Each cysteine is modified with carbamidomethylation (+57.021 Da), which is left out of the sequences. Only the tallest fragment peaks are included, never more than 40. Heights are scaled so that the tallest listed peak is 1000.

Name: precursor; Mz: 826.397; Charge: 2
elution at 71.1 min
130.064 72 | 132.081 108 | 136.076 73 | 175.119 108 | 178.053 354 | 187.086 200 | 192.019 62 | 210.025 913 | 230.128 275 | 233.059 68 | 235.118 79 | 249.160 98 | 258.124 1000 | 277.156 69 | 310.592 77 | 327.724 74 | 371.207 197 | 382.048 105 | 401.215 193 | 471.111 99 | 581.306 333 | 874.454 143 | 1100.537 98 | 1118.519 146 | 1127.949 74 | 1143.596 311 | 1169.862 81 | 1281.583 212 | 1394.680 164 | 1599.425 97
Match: AWLYEDGVHPHAEK - good
Molecular formula: C76H106N20O22 | Cleavages seen: 5 of 13 | Protein: 50s ribosomal protein L13-like protein (LtaPh_3436000, A0A640KTI1) | Protein positions: 156-169 | Organism: Leishmania tarentolae | Residues the ladder does not order: A1-W2, E5-D6, G7-H9, P10-K14
Annotation: imm. Y (136.08), a2 (230.13), HP internal (235.12), LY-CO internal (249.16), b2 (258.12), LY internal (277.16), b3 (371.21), y5 (581.31), y8 (874.45), y10 (1118.52), y11 (1281.58), y12 (1394.68)

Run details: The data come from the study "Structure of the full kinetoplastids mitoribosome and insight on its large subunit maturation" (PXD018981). Species listed for the study: Leishmania tarentolae and Trypanosoma cruzi cruzi. Protein cleavage by trypsin. Precursors were fragmented using HCD; instrument: Q Exactive.